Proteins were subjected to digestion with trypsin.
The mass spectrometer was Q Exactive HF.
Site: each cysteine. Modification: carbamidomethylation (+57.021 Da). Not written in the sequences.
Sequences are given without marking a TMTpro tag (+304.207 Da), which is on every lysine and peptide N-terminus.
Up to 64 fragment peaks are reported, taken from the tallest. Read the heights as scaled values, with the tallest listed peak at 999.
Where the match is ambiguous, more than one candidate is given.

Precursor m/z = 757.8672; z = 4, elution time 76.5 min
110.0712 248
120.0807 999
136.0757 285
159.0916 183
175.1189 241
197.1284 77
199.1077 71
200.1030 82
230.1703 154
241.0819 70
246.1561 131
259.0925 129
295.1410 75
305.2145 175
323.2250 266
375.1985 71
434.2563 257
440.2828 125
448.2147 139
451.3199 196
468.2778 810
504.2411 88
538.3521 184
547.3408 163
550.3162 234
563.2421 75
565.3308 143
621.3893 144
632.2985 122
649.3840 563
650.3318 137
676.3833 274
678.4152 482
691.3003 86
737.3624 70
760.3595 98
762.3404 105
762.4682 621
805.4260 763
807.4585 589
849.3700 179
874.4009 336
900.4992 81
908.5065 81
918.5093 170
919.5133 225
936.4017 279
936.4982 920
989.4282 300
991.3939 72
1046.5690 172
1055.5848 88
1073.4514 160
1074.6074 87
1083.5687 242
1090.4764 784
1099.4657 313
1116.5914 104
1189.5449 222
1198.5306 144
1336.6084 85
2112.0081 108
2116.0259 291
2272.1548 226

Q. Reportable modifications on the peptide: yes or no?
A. Nope.

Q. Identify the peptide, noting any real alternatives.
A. STGVLPTNPEESWQVYSSAQDSEGR
Confidence in the match: 99%

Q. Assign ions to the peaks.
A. b5 = 762.47, b4 = 649.38, y10 = 1099.47, immonium Y = 136.08, y9 = 936.40, y1 = 175.12, b3 = 550.32, immonium W = 159.09, y8 = 849.37, tag ion = 305.21, a4 = 621.39, y11 = 1198.53, y4 = 448.21, y7 = 762.34, b8 = 1074.61, y6 = 691.30, y5 = 563.24

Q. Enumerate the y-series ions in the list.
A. y1, y4, y5, y6, y7, y8, y9, y10 and y11.